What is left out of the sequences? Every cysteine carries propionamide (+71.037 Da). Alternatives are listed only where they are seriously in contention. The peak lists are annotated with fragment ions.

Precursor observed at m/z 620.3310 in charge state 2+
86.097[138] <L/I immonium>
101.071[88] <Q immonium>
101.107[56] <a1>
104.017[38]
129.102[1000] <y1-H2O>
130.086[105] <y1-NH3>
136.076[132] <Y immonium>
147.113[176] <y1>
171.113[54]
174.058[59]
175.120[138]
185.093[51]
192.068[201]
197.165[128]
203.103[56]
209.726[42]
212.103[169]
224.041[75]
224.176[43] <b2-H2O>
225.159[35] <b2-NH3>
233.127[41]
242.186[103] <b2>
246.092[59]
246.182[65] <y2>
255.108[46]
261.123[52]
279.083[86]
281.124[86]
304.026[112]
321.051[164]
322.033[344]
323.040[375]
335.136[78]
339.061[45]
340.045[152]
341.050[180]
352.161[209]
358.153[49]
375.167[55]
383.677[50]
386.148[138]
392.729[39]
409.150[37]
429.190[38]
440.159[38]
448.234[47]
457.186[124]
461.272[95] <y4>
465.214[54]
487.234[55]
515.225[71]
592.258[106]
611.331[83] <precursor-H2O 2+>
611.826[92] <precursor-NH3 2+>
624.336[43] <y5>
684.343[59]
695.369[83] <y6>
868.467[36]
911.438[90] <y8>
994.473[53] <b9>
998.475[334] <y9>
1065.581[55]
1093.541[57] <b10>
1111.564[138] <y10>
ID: KLSSEAYSQVK [99%]
Precursor mass error: -2.6 ppm
Explained intensity: 42%
Backbone bonds with an ion: 8 of 10
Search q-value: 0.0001
Source protein: RNA cytosine C(5)-methyltransferase NSUN2 (Nsun2, Q1HFZ0)
Location: 639-649
Species: Mus musculus
Measured neutral mass: 1238.647 Da
Order taken from the database: S4-E5, S8-Q9

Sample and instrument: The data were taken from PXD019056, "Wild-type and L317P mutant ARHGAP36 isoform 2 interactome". The sample comes from Mus musculus. The sample: strain: NIH-3T3; material: fibroblast cells; treatment: retroviral transduction of ARHGAP36-LAP; time: 24 hours after transduction; medium: DMEM with 10% calf serum; extract: LAP tandem affinity purification (anti-GFP and S-protein beads), on-bead digest. Digested with trypsin.